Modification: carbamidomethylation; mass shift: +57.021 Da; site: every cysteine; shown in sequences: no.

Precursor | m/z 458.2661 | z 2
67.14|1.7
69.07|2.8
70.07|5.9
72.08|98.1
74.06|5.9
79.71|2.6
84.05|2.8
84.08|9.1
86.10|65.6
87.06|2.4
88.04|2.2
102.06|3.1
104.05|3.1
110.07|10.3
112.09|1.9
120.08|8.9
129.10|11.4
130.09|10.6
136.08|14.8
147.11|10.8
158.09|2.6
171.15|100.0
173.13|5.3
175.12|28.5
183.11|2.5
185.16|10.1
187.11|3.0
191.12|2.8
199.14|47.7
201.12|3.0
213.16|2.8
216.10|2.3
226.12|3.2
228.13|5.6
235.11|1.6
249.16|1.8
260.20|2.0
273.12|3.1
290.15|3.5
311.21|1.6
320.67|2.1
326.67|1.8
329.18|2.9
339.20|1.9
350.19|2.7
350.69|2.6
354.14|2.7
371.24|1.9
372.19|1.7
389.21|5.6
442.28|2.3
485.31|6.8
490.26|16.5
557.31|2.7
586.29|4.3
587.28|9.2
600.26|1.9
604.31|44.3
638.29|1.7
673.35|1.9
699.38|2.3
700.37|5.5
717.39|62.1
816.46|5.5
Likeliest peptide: VVINTVDR [99%]
Modified residues: none | Theoretical neutral mass: 914.5185 Da | Mass error: -1.0 ppm | Intensity explained: 80% | Backbone bonds with an ion: 7 of 7 | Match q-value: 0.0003 | Taxon: Segatella baroniae | Neutral mass: 914.518 Da | Residues whose order the peaks leave open: none
Labelled peaks: 72.08: V immonium | 74.06: T immonium | 86.10: L/I immonium | 87.06: N immonium | 88.04: D immonium | 112.09: R-NH3 immonium | 158.09: y1-NH3 | 171.15: a2 | 173.13: int. TV-CO | 175.12: y1 | 183.11: int. TV-H2O | 185.16: int. VI-CO | 199.14: b2 | 201.12: int. TV | 213.16: int. VI | 216.10: int. NT | 228.13: int. IN | 273.12: y2-NH3 | 290.15: y2 | 329.18: int. INT | 350.19: y6-H2O++ | 350.69: y6-NH3++ | 372.19: y3-NH3 | 389.21: y3 | 490.26: y4 | 586.29: y5-H2O | 587.28: y5-NH3 | 604.31: y5 | 699.38: y6-H2O | 700.37: y6-NH3 | 717.39: y6 | 816.46: y7

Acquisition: Material from Segatella baroniae B14 was analysed. Digest: trypsin. Spectra were acquired by HCD fragmentation; the instrument was Q Exactive HF.